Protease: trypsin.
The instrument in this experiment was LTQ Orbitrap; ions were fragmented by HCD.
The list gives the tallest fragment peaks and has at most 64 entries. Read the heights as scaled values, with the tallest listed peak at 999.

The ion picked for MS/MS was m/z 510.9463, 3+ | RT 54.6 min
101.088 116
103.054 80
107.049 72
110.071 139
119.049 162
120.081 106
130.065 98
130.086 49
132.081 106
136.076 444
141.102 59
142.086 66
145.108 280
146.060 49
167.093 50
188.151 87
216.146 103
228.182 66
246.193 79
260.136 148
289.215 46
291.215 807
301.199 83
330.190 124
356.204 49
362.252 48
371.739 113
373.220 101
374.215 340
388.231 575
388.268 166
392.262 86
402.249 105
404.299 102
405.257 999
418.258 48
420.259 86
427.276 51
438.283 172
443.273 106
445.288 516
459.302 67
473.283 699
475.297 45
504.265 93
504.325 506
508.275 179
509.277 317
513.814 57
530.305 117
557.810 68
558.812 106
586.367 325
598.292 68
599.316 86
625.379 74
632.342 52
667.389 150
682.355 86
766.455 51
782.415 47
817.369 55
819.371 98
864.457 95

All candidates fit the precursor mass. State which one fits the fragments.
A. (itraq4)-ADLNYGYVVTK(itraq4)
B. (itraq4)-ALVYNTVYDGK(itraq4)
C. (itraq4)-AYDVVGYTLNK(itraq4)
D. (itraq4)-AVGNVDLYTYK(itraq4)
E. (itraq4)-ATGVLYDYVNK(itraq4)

Candidate E. b and y ions matched: 3 for A, 2 for B, 3 for C, 2 for D and 10 for E.

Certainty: fairly confident, 90%
Explained peaks: y1 at 291.22, y2 at 405.26, y3 at 504.33, y4 at 667.39, y5 at 782.42, b1 at 216.15, b3 at 374.22, b4 at 473.28, b5 at 586.37, b7 at 864.46, y2-NH3 at 388.23, y9-NH3++ at 599.32, b3-H2O at 356.20, a1 at 188.15, a4 at 445.29, Y immonium at 136.08, tag ion at 145.11